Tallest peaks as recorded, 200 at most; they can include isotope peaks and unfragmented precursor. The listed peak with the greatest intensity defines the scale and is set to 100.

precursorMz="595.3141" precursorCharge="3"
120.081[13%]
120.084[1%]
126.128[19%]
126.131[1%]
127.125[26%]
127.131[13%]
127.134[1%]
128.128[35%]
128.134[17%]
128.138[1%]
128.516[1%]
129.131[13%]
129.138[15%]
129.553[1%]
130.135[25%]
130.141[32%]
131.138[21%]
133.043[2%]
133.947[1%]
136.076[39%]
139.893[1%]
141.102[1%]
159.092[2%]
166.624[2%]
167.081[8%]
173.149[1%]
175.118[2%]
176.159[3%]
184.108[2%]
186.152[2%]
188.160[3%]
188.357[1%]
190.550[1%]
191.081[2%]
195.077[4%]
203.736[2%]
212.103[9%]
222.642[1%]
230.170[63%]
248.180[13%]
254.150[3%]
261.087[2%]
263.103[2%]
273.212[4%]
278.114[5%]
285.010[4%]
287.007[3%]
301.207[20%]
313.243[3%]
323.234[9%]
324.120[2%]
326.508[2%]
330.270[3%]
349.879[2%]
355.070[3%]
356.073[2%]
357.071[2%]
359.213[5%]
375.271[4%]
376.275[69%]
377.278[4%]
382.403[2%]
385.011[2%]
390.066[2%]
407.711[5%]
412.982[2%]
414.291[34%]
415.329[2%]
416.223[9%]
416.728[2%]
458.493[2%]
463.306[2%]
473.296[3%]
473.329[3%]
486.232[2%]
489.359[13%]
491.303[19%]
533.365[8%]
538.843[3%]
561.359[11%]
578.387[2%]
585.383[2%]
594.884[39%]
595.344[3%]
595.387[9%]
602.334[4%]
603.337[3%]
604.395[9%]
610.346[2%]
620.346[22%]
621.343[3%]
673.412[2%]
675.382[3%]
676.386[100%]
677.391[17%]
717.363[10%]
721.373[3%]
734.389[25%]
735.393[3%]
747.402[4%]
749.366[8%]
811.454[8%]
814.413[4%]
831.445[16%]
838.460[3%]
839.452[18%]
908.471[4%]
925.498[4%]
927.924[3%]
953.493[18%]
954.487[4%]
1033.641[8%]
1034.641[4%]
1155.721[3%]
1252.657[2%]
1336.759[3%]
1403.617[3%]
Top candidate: [+229.1629]-ALFDYNPNEDK[+229.1629] (confidence 0.99)
Modified residues: a TMT 6/10/11-plex tag on the N-terminus and a TMT 6/10/11-plex tag on K11; Precursor error: +0.6 ppm; Species: Homo sapiens; Precursor neutral mass: 1782.920 Da; Stretches of unproven order: none
Fragment annotation:
| m/z | ion |
|---|---|
| 120.08 | imm(F) |
| 126.13 | reporter |
| 126.13 | reporter |
| 127.13 | reporter |
| 127.13 | reporter |
| 127.13 | reporter |
| 128.13 | reporter |
| 128.13 | reporter |
| 128.14 | reporter |
| 129.13 | reporter |
| 129.14 | reporter |
| 130.14 | reporter |
| 130.14 | reporter |
| 131.14 | reporter |
| 136.08 | imm(Y) |
| 184.11 | int(NP-CO) |
| 212.10 | int(NP) |
| 230.17 | tag ion |
| 263.10 | int(FD) |
| 273.21 | a1 |
| 278.11 | int(YN) |
| 301.21 | b1 |
| 376.28 | y1 |
| 377.28 | y1+i |
| 407.71 | y5-NH3(2+) |
| 414.29 | b2 |
| 416.22 | y5(2+) |
| 416.73 | y5(2+)+i |
| 473.30 | y2-H2O |
| 491.30 | y2 |
| 533.37 | a3 |
| 561.36 | b3 |
| 602.33 | y3-H2O |
| 603.34 | y3-H2O+i |
| 620.35 | y3 |
| 676.39 | b4 |
| 677.39 | b4+i |
| 717.36 | y4-NH3 |
| 734.39 | y4 |
| 735.39 | y4+i |
| 811.45 | a5 |
| 814.41 | y5-NH3 |
| 831.45 | y5 |
| 839.45 | b5 |
| 925.50 | a6 |
| 953.49 | b6 |

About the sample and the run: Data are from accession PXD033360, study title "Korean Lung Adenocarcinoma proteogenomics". Species of origin: Homo sapiens. The digesting enzyme was trypsin. Acquisition: HCD on Q Exactive.